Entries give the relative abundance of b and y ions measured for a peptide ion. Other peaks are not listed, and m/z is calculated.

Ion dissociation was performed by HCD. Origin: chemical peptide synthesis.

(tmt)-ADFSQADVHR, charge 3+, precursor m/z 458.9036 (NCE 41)
156.593;3 y2++
175.119;30 y1
206.127;2 y3++
263.640;1 y4++
301.207;11 b1
312.178;13 y2
411.246;24 y3
416.234;100 b2
526.273;12 y4
563.303;24 b3
597.310;11 y5
650.335;8 b4
725.369;2 y6
778.393;2 b5

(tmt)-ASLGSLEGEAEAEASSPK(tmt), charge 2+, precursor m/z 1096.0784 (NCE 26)
301.207;19 b1
376.276;8 y1
388.239;13 b2
473.328;100 y2
501.323;24 b3
558.345;10 b4
560.361;26 y3
645.377;12 b5
647.393;28 y4
718.430;30 y5
758.461;17 b6
847.472;15 y6
887.504;36 b7
918.509;20 y7
944.525;6 b8
945.978;4 y17++
1047.552;10 y8
1073.568;21 b9
1118.589;17 y9
1144.605;10 b10
1247.632;3 y10
1273.647;12 b11
1304.653;19 y11
1344.684;7 b12
1433.696;5 y12
1544.764;4 b14
1546.780;3 y13
1690.833;4 y15

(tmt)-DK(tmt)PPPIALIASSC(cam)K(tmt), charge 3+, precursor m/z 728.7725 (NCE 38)
268.657;2 y2++
312.173;1 y3++
345.197;9 b1
351.731;6 b2++
376.276;10 y1
400.258;17 b3++
448.784;13 b4++
497.310;7 b5++
536.306;11 y2
553.852;41 b6++
589.371;100 b7++
623.338;13 y3
645.913;40 b8++
693.405;1 y11++
702.455;14 b2
710.370;24 y4
737.974;2 b10++
781.408;29 y5
799.508;2 b3
894.492;9 y6
1007.576;3 y7
1078.613;3 y8
1106.697;1 b6
1177.734;4 b7
1290.819;2 b8

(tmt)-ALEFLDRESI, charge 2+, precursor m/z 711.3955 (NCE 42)
132.102;14 y1
219.134;18 y2
301.207;79 b1
414.291;42 b2
504.278;66 y4
537.811;16 b7++
543.334;100 b3
602.332;4 b8++
619.305;11 y5
645.848;7 b9++
690.402;71 b4
732.389;6 y6
803.486;16 b5
879.457;17 y7
918.513;28 b6
1008.500;12 y8
1121.584;9 y9

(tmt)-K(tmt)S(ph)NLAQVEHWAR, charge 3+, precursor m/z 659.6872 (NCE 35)
175.119;100 y1
246.156;10 y2
294.218;19 b1++
377.717;8 b2++
432.235;11 y3
434.738;8 b3++
491.280;12 b4++
526.799;11 b5++
569.294;26 y4
590.828;8 b6++
640.362;4 b7++
698.337;12 y5
704.884;8 b8++
797.405;13 y6
925.464;15 y7
996.501;18 y8
1109.585;8 y9
1223.628;5 y10

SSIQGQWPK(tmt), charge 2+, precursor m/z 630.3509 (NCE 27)
288.155;7 b3
376.276;17 y1
416.214;6 b4
473.328;100 y2
486.777;11 y6++
543.319;6 y7++
601.294;9 b6
659.408;45 y3
787.373;8 b7
844.488;28 y5
972.546;9 y6

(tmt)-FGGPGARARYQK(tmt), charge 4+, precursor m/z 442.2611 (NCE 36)
367.216;9 b9+++
374.563;2 y7+++
376.276;29 y1
377.239;8 b1
393.570;1 y8+++
412.253;3 y4++
421.570;2 b10+++
425.921;3 y9+++
434.260;24 b2
436.751;5 b7++
444.928;2 y10+++
447.772;16 y5++
463.935;16 y11+++
472.269;2 b8++
491.282;100 b3
504.334;9 y2
550.320;1 b9++
631.851;7 b10++
638.378;2 y9++
645.356;8 b5
667.398;6 y3
695.399;5 y11++
716.393;2 b6

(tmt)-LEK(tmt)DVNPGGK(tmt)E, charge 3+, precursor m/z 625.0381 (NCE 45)
148.060;2 y1
343.254;15 b1
358.711;5 y5++
415.281;7 b3++
472.297;25 b2
472.794;100 b4++
505.318;7 y2
522.329;8 b5++
562.340;13 y3
579.350;24 b6++
619.361;29 y4
627.877;2 b7++
656.387;2 b8++
701.409;6 y9++
716.414;72 y5
765.930;3 y10++
830.457;12 y6
929.525;6 y7
944.582;15 b4
1043.650;2 b5
1044.552;3 y8
1157.693;5 b6

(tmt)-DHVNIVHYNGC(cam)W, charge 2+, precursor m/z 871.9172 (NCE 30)
205.097;6 y1
345.197;29 b1
365.128;12 y2
422.149;6 y3
454.264;20 b6++
482.256;14 b2
522.793;72 b7++
536.192;6 y4
581.324;22 b3
604.325;29 b8++
661.346;41 b9++
689.857;25 b10++
695.367;39 b4
699.255;12 y5
769.872;30 b11++
808.451;60 b5
836.314;47 y6
907.520;100 b6
935.383;10 y7
1044.579;26 b7
1048.467;3 y8
1162.510;4 y9
1207.642;7 b8
1261.578;2 y10
1398.637;5 y11

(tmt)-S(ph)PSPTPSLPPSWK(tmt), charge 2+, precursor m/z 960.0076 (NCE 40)
376.276;56 y1
397.169;32 b1
562.355;19 y2
649.387;17 y3
746.440;33 y4
843.493;100 y5
956.577;6 y6
1140.661;10 y8
1338.762;2 y10